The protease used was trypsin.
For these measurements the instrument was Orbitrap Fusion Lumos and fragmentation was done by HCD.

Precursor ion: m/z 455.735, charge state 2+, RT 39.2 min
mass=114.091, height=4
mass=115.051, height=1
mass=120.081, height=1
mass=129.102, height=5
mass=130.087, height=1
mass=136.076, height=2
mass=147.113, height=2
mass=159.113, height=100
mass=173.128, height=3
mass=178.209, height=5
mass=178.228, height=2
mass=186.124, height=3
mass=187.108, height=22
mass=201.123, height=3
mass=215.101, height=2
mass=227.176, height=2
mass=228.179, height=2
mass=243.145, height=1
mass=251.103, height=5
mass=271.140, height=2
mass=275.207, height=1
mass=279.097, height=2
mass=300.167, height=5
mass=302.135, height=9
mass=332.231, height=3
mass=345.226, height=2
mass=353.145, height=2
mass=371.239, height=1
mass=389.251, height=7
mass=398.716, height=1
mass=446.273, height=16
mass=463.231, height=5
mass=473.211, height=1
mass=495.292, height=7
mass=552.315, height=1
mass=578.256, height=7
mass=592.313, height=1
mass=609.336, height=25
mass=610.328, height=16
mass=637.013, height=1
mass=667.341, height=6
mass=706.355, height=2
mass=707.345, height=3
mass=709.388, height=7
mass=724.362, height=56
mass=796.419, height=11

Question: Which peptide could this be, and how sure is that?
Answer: SVDYGK(gg)K
Confidence: 99%

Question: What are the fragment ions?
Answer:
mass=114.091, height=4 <n/a>
mass=115.051, height=1 <n/a>
mass=120.081, height=1 <n/a>
mass=129.102, height=5 <y1-H2O>
mass=130.087, height=1 <y1-NH3>
mass=136.076, height=2 <imm. Y>
mass=147.113, height=2 <y1>
mass=159.113, height=100 <a2>
mass=173.128, height=3 <n/a>
mass=178.209, height=5 <n/a>
mass=178.228, height=2 <n/a>
mass=186.124, height=3 <n/a>
mass=187.108, height=22 <b2>
mass=201.123, height=3 <n/a>
mass=215.101, height=2 <int(VD)>
mass=227.176, height=2 <n/a>
mass=228.179, height=2 <n/a>
mass=243.145, height=1 <n/a>
mass=251.103, height=5 <int(DY-CO)>
mass=271.140, height=2 <n/a>
mass=275.207, height=1 <n/a>
mass=279.097, height=2 <int(DY)>
mass=300.167, height=5 <int(GK(gg))>
mass=302.135, height=9 <b3>
mass=332.231, height=3 <n/a>
mass=345.226, height=2 <n/a>
mass=353.145, height=2 <n/a>
mass=371.239, height=1 <y2-H2O>
mass=389.251, height=7 <y2>
mass=398.716, height=1 <n/a>
mass=446.273, height=16 <y3>
mass=463.231, height=5 <int(YGK(gg))>
mass=473.211, height=1 <n/a>
mass=495.292, height=7 <n/a>
mass=552.315, height=1 <n/a>
mass=578.256, height=7 <int(DYGK(gg))>
mass=592.313, height=1 <y4-NH3>
mass=609.336, height=25 <y4>
mass=610.328, height=16 <n/a>
mass=637.013, height=1 <n/a>
mass=667.341, height=6 <n/a>
mass=706.355, height=2 <y5-H2O>
mass=707.345, height=3 <n/a>
mass=709.388, height=7 <n/a>
mass=724.362, height=56 <y5>
mass=796.419, height=11 <n/a>

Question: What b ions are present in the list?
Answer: b2 and b3.

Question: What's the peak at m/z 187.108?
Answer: At m/z 187.108 the ion is b2, which denotes the first 2 residues (SV), charge 1+.

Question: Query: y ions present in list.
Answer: y1, y2, y3, y4 and y5.